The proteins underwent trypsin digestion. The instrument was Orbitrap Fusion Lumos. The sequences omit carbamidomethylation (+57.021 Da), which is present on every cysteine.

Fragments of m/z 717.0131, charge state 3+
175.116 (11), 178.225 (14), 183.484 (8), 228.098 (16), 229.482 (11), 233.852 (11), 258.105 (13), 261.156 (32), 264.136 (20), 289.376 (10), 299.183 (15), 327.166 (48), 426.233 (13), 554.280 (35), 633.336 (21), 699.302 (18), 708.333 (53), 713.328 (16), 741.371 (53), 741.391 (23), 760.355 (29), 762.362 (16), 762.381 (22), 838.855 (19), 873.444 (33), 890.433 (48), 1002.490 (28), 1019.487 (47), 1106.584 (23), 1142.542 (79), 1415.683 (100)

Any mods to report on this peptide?
No, none.

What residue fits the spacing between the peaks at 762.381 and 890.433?
Measured gap 128.052 versus residue mass 128.059: a match to glutamine (Q).

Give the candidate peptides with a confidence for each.
CKLEQTLEQEQECLVNK (confidence 99%)

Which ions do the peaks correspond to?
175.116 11 unknown
178.225 14 unknown
183.484 8 unknown
228.098 16 unknown
229.482 11 unknown
233.852 11 unknown
258.105 13 unknown
261.156 32 y2
264.136 20 unknown
289.376 10 unknown
299.183 15 unknown
327.166 48 unknown
426.233 13 unknown
554.280 35 unknown
633.336 21 y5
699.302 18 unknown
708.333 53 unknown
713.328 16 unknown
741.371 53 unknown
741.391 23 unknown
760.355 29 b6
762.362 16 unknown
762.381 22 y6
838.855 19 b13++
873.444 33 b7
890.433 48 y7
1002.490 28 b8
1019.487 47 y8
1106.584 23 unknown
1142.542 79 unknown
1415.683 100 unknown